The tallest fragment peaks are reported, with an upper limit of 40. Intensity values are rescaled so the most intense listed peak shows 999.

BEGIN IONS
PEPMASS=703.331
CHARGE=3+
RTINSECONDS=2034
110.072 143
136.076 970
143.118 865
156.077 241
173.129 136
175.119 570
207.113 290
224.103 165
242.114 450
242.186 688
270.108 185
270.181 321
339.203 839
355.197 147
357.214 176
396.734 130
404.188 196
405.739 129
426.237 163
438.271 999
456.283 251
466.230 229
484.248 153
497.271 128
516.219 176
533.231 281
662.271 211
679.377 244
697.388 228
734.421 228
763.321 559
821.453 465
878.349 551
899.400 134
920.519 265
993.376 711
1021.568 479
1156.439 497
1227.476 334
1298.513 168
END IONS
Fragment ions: 175.119 -> y1 +R, 404.188 -> y3 +ND, 533.231 -> y4 +E, 662.271 -> y5 +E, 763.321 -> y6 +T, 878.349 -> y7 +D, 993.376 -> y8 +D, 1156.439 -> y9 +Y, 1227.476 -> y10 +A, 1298.513 -> y11 +A, 270.181 -> b2 +[Carbamidomethyl]-LV, 357.214 -> b3 +S, 456.283 -> b4 +V, 697.388 -> b7 +PGS, 339.203 -> b3-H2O, 438.271 -> b4-H2O, 679.377 -> b7-H2O, 143.118 -> a1, 242.186 -> a2, 224.103 -> int PGS-H2O, 242.114 -> int PGS, 355.197 -> int PGSL, 426.237 -> int PGSLA, 497.271 -> int PGSLAA, 136.076 -> imm(Y)
Interpretation: [Carbamidomethyl]-LVSVPGSLAAYDDTEENDR
Match probability: 70%
Precursor neutral mass: 2106.971 Da

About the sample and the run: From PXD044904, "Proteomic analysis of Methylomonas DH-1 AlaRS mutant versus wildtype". Taxonomy: Methylomonas sp. The sample: strain: DH-1; material: cells; medium: nitrate mineral salts medium with 20% methane. Digestion was done with trypsin. Run on Q Exactive Plus, fragmented with HCD.